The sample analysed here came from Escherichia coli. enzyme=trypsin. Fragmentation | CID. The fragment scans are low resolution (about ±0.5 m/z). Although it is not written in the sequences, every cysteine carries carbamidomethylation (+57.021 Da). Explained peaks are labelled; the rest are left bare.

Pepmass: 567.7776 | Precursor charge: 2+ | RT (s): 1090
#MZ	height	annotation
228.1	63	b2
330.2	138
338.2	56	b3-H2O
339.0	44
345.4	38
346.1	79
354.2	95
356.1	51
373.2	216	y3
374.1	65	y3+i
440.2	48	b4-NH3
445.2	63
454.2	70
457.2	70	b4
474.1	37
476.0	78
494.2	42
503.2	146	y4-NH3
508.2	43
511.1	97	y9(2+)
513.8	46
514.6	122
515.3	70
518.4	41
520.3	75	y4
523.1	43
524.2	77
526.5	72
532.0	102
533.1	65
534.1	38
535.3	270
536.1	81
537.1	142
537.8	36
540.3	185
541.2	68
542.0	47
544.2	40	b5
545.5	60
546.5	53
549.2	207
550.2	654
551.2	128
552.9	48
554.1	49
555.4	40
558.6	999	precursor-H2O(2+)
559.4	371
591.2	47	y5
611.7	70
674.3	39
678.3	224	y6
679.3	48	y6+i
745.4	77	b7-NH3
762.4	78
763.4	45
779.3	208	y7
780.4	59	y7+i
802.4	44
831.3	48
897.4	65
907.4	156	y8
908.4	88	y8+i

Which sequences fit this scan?
INQTSAM[+15.9949]PEK
Estimated probability: 99%

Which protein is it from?
tRNA-dihydrouridine(20/20a) synthase (dusA, Q8X5V6), residues 10 to 19.

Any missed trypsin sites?
No site was missed.